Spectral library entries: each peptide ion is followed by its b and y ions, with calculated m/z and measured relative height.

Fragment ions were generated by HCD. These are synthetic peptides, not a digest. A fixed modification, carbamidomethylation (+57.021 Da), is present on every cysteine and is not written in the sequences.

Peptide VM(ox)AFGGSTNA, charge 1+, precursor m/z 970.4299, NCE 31
204.098 8 y2
247.111 59 b2
305.146 10 y3
318.148 100 b3
465.217 18 b4
522.238 12 b5
579.260 13 b6
653.289 20 y7
724.326 10 y8
881.382 7 b9

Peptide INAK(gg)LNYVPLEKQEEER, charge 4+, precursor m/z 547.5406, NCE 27
175.119 2 y1
228.134 4 b2
299.171 1 b3
304.162 2 y2
386.531 9 y9+++
409.704 1 y6++
466.253 4 b7++
474.225 2 y7++
530.767 4 y8++
541.309 2 b4
562.247 2 y4
579.293 100 y9++
628.828 6 y10++
630.330 1 y14+++
654.009 3 y15+++
690.305 4 y5
692.024 2 y16+++
710.359 3 y11++
767.381 3 y12++
768.436 3 b6
818.400 4 y6
823.923 2 y13++
931.500 8 b7
947.443 5 y7
1060.527 1 y8
1157.580 2 y9

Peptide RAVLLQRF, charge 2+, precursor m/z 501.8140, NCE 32
166.086 75 y1
228.146 8 b2
277.195 5 b5++
322.187 6 y2
327.214 22 b3
419.275 82 b7++
440.298 77 b4
450.246 11 y3
553.382 100 b5
563.330 20 y4
676.414 36 y5
681.441 71 b6
775.482 47 y6
846.520 73 y7

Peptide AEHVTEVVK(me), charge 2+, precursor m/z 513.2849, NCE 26
161.128 5 y1
201.087 4 b2
260.197 2 y2
338.146 19 b3
359.265 3 y3
413.245 100 y7++
437.214 8 b4
477.766 8 y8++
488.308 2 y4
538.262 1 b5
589.356 23 y5
667.305 2 b6
688.424 26 y6
766.373 2 b7
825.483 11 y7
865.441 2 b8

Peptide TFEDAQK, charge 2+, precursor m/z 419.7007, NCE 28
147.113 10 y1
249.123 22 b2
275.171 6 y2
346.208 16 y3
369.177 11 y6++
461.235 19 y4
590.278 100 y5
737.346 30 y6

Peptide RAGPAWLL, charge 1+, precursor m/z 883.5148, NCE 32
228.146 65 b2
285.167 21 b3
453.257 26 b5
599.355 14 y5
639.336 40 b6
752.420 100 b7

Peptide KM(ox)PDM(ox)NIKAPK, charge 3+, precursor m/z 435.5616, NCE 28
147.113 14 y1
222.152 1 y4++
244.166 43 y2
244.612 2 b4++
276.138 17 b2
278.694 4 y5++
315.203 23 y3
318.130 5 b5++
335.716 2 y6++
375.151 3 b6++
409.234 15 y7++
431.694 1 b7++
443.298 31 y4
466.747 5 y8++
488.217 19 b4
495.741 1 b8++
515.273 100 y9++
531.260 22 b9++
556.382 7 y5
579.786 9 b10++
588.791 25 y10++
635.253 6 b5
670.425 7 y6
749.296 12 b6
817.460 4 y7
862.380 9 b7
932.487 5 y8
1029.540 1 y9

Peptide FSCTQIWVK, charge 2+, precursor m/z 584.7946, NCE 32
147.113 74 y1
235.108 48 b2
246.181 42 y2
395.138 7 b3
432.261 97 y3
467.744 23 y7++
545.345 49 y4
673.403 33 y5
737.329 7 b6
774.451 87 y6
934.482 100 y7
1021.514 92 y8

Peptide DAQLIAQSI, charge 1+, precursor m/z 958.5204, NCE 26
315.130 44 b3
347.193 6 y3
418.230 3 y4
428.214 100 b4
531.314 6 y5
541.298 52 b5
612.335 38 b6
644.398 3 y6
740.394 10 b7
827.426 14 b8

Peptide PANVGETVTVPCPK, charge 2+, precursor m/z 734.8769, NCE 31
147.113 3 y1
169.097 20 b2
244.166 28 y2
283.140 66 b3
382.208 17 b4
404.196 5 y3
439.230 3 b5
501.249 100 y4
568.273 7 b6
600.317 11 y5
669.320 2 b7
701.365 22 y6
768.389 2 b8
800.433 12 y7
869.436 2 b9
901.481 22 y8
968.505 2 b10
1030.524 11 y9
1087.545 58 y10
1186.614 10 y11
1300.657 10 y12
1371.694 5 y13

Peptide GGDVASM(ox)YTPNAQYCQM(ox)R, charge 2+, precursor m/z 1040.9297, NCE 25
175.119 4 y1
230.077 2 b3
322.154 4 y2
329.146 5 b4
400.183 8 b5
450.213 5 y3
487.215 5 b6
592.253 2 y9++
610.244 13 y4
634.250 7 b7
642.777 1 y10++
773.307 17 y5
797.313 13 b8
797.826 2 y12++
841.342 13 y13++
876.861 9 y14++
898.361 30 b9
901.365 14 y6
926.395 2 y15++
972.403 8 y7
1086.446 3 y8
1109.457 2 b11
1180.494 4 b12
1183.498 100 y9
1284.546 33 y10
1308.552 5 b13
1447.609 19 y11
1471.616 3 b14
1594.645 5 y12
1681.677 8 y13
1752.714 2 y14

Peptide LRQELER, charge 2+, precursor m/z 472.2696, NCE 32
175.119 100 y1
270.192 19 b2
304.162 12 y2
398.251 6 b3
415.728 12 y6++
417.246 27 y3
527.294 55 b4
546.288 21 y4
640.378 35 b5
674.347 95 y5
769.420 75 b6